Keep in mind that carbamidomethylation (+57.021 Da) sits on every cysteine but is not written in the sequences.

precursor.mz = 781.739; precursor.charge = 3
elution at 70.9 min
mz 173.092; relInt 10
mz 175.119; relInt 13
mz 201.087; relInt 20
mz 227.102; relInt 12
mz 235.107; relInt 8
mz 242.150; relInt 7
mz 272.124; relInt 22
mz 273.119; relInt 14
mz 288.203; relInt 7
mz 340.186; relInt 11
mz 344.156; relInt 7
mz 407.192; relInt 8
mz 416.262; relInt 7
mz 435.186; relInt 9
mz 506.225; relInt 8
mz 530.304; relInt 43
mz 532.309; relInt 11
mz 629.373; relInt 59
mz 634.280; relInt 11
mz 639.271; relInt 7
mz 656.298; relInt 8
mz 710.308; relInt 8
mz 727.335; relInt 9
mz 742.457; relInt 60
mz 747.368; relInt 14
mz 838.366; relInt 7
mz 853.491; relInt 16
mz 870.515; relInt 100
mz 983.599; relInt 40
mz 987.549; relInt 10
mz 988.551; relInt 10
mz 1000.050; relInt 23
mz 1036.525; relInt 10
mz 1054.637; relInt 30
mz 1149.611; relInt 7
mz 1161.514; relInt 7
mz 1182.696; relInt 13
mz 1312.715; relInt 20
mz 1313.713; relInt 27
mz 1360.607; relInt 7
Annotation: [(175.119, "y1"), (288.203, "y2"), (416.262, "y3"), (530.304, "y4"), (629.373, "y5"), (742.457, "y6"), (870.515, "y7"), (983.599, "y8"), (1054.637, "y9"), (1182.696, "y10"), (201.087, "b2"), (272.124, "b3"), (435.186, "b4"), (506.225, "b5"), (634.280, "b6"), (747.368, "b7"), (1161.514, "b11"), (1360.607, "b13"), (853.491, "y7-NH3"), (173.092, "a2"), (407.192, "a4"), (235.107, "internal AY"), (242.150, "internal QL")]
Potential peptides:
1. AEAYAQLGNNEQAIQLVNQIR (0.99)
Elemental formula: C100H163N31O34; Theoretical neutral mass: 2342.1979 Da; Intensity explained: 72%; Cleavages seen: 16 of 20; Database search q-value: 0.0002; From protein: SusD/RagB family protein (PBR_2401, D8DUK8); Location: 441-461; Protein's organism: Segatella baroniae; Measured neutral mass: 2342.195 Da
Another precursor seems to contribute: ASNAPELFAKPDIDGGLIGGASLK/3 at m/z 781.08, with b3 273.119, b4 344.156, y6 532.309, y11 987.549, y14 1312.715

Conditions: The biological source of the sample is Segatella baroniae B14. Conditions of this sample: strain: B14; material: cells; medium: M2-B. Protein digestion was performed with trypsin. Instrument and fragmentation method: Q Exactive HF, HCD.